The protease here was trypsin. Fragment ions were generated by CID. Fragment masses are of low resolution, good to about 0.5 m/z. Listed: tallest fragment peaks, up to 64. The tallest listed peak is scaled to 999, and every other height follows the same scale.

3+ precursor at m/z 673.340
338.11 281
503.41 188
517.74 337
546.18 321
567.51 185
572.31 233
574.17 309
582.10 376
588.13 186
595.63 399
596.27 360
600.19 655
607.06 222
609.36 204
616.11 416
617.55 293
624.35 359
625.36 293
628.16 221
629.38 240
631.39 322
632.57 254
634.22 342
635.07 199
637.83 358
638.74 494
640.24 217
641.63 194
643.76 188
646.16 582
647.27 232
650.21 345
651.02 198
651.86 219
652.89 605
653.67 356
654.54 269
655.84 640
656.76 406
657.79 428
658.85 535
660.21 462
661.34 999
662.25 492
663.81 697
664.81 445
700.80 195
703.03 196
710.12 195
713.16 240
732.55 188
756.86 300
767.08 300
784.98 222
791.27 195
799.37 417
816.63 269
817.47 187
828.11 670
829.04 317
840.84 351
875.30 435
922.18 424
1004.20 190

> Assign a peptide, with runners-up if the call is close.
NLHVLSQIEGVDLDM[Oxidation]YR
Probability: 95%

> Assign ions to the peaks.
338.11 is y2, 600.19 is y4, 713.16 is y5, 517.74 is b9 2+, 546.18 is b10 2+, 596.27 is b11 2+, 710.12 is b13 2+, 840.84 is b15 2+, 700.80 is b13-H2O 2+

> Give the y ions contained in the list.
y2, y4 and y5.

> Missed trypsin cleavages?
Missed cleavages: none.

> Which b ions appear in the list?
b9, b10, b11, b13 and b15.